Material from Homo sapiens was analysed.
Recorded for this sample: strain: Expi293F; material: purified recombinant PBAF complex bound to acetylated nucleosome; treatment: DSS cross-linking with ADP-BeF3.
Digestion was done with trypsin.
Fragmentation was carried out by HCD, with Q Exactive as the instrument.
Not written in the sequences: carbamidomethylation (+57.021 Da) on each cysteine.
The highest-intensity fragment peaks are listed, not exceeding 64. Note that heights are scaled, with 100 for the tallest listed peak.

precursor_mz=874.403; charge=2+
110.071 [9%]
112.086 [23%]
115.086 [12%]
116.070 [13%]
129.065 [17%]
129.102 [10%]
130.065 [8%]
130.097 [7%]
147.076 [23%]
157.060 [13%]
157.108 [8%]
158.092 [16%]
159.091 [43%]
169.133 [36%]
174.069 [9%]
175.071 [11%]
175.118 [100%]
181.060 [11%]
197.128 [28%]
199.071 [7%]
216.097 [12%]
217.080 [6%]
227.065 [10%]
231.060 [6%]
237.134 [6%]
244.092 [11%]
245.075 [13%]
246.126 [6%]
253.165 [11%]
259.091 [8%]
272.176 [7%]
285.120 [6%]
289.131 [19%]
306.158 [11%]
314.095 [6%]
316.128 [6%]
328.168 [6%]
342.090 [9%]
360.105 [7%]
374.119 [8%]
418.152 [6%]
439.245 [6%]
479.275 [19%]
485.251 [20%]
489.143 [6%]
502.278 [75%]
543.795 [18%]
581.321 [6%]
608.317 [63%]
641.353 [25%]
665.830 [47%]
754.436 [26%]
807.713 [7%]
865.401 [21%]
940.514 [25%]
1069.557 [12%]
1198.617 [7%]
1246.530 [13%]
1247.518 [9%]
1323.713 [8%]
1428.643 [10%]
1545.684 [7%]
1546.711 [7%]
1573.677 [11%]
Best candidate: SSQDDEEWLRPVMR - firm
Mods: none
Intensity explained: 82%
Bond coverage: 8 of 13
Species: Homo sapiens
Termini: one end was not made by the enzyme
Stretches of unproven order: Q3-D4, W8-R10, P11-V12
Marked peaks:
110.071 [9%] <?>
112.086 [23%] <imm(R-NH3)>
115.086 [12%] <?>
116.070 [13%] <?>
129.065 [17%] <?>
129.102 [10%] <?>
130.065 [8%] <?>
130.097 [7%] <?>
147.076 [23%] <a2>
157.060 [13%] <b2-H2O>
157.108 [8%] <y1-H2O>
158.092 [16%] <y1-NH3>
159.091 [43%] <imm(W)>
169.133 [36%] <internal-PV-CO>
174.069 [9%] <?>
175.071 [11%] <b2>
175.118 [100%] <y1>
181.060 [11%] <?>
197.128 [28%] <internal-PV>
199.071 [7%] <?>
216.097 [12%] <internal-SQ>
217.080 [6%] <internal-DE-CO>
227.065 [10%] <internal-DE-H2O>
231.060 [6%] <internal-DD>
237.134 [6%] <?>
244.092 [11%] <internal-QD>
245.075 [13%] <internal-DE>
246.126 [6%] <?>
253.165 [11%] <?>
259.091 [8%] <internal-EE>
272.176 [7%] <?>
285.120 [6%] <b3-H2O>
289.131 [19%] <y2-NH3>
306.158 [11%] <y2>
314.095 [6%] <?>
316.128 [6%] <internal-EW>
328.168 [6%] <internal-PVM>
342.090 [9%] <internal-DDE-H2O>
360.105 [7%] <internal-DDE>
374.119 [8%] <internal-DEE>
418.152 [6%] <b4>
439.245 [6%] <?>
479.275 [19%] <y7++>
485.251 [20%] <y4-NH3>
489.143 [6%] <internal-DDEE>
502.278 [75%] <y4>
543.795 [18%] <y8++>
581.321 [6%] <?>
608.317 [63%] <y9++>
641.353 [25%] <y5-NH3>
665.830 [47%] <y10++>
754.436 [26%] <y6-NH3>
807.713 [7%] <?>
865.401 [21%] <precursor-H2O++>
940.514 [25%] <y7-NH3>
1069.557 [12%] <y8-NH3>
1198.617 [7%] <?>
1246.530 [13%] <b10>
1247.518 [9%] <?>
1323.713 [8%] <?>
1428.643 [10%] <y11-NH3>
1545.684 [7%] <a13>
1546.711 [7%] <?>
1573.677 [11%] <b13>